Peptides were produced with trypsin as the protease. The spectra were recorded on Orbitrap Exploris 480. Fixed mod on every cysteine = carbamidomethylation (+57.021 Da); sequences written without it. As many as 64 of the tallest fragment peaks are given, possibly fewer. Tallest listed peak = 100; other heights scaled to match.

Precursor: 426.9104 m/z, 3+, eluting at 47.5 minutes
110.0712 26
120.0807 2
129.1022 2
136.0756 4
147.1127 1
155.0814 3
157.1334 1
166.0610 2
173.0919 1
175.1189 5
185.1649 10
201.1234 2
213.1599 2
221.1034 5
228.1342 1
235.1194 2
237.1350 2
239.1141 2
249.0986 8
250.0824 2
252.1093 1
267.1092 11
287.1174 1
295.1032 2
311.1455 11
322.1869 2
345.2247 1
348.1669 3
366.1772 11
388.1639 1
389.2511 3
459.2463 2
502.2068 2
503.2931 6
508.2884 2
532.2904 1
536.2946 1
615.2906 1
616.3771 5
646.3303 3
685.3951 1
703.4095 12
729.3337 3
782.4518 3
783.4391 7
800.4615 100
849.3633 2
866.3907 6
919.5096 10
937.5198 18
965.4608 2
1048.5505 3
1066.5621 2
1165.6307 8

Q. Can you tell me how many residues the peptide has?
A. A total of 11 residues.

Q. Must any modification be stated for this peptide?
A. No, nothing to report.

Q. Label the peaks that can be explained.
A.
* 175.1189 = y1
* 389.2511 = y3
* 503.2931 = y4
* 616.3771 = y5
* 703.4095 = y6
* 800.4615 = y7
* 937.5198 = y8
* 1066.5621 = y9
* 1165.6307 = y10
* 213.1599 = b2
* 685.3951 = y6-H2O
* 782.4518 = y7-H2O
* 783.4391 = y7-NH3
* 919.5096 = y8-H2O
* 1048.5505 = y9-H2O
* 185.1649 = a2
* 201.1234 = internal SL
* 228.1342 = internal LN
* 235.1194 = internal HP
* 239.1141 = internal EH-CO
* 249.0986 = internal EH-H2O
* 267.1092 = internal EH
* 348.1669 = internal VEH-H2O
* 366.1772 = internal VEH
* 110.0712 = Imm-H

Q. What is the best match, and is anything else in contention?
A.
1. IVEHPSLNTIR | very strong

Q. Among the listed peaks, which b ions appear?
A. b2.

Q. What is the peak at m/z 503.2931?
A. m/z 503.2931, ion y4, the last 4 residues (NTIR), charge 1+.

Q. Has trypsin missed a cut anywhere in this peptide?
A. No missed cleavages.

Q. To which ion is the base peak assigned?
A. The ion y7 accounts for m/z 800.4615: the last 7 residues (PSLNTIR), charge 1+.